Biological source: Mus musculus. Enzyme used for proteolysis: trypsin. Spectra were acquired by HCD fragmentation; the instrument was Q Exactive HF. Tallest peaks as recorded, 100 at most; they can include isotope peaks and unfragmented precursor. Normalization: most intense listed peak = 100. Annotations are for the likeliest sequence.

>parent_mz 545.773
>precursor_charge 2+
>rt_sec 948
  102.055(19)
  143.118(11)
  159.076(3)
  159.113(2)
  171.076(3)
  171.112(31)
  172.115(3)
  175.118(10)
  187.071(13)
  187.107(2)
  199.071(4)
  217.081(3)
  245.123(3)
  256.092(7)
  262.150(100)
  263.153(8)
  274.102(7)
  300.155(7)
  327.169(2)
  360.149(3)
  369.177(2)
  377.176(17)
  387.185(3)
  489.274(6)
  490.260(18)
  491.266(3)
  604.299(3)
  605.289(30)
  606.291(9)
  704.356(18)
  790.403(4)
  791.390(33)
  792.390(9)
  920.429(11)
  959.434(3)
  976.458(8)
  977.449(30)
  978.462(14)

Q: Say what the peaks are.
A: y1 = 175.118, y2 = 262.150, y3 = 377.176, y4 = 490.260, y5 = 605.289, y6 = 704.356, y7 = 791.390, y8 = 920.429, y9 = 977.449, b2 = 171.112, b3 = 300.155, b4 = 387.185, y2-NH3 = 245.123, y3-NH3 = 360.149, y9-H2O = 959.434, b4-H2O = 369.177, a2 = 143.118, int. GE-CO = 159.076, int. SV-CO = 159.113, int. GE = 187.071, int. SV = 187.107, int. ES-H2O = 199.071, int. ES = 217.081, int. GES-H2O = 256.092, int. GES = 274.102, Imm-E = 102.055, b2 isotope = 172.115, y2 isotope = 263.153, y4 isotope = 491.266, y5 isotope = 606.291, y7 isotope = 792.390

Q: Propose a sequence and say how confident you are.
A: LGESVDLN(deam)SR (confidence 99%)

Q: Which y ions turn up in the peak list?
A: y1, y2, y3, y4, y5, y6, y7, y8 and y9.

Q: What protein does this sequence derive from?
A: NACHT, LRR and PYD domains-containing protein 3 (Nlrp3, Q8R4B8), residues 154 to 163.

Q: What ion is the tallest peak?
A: That peak, m/z 262.150, is y2: the last 2 residues (SR), charge 1+.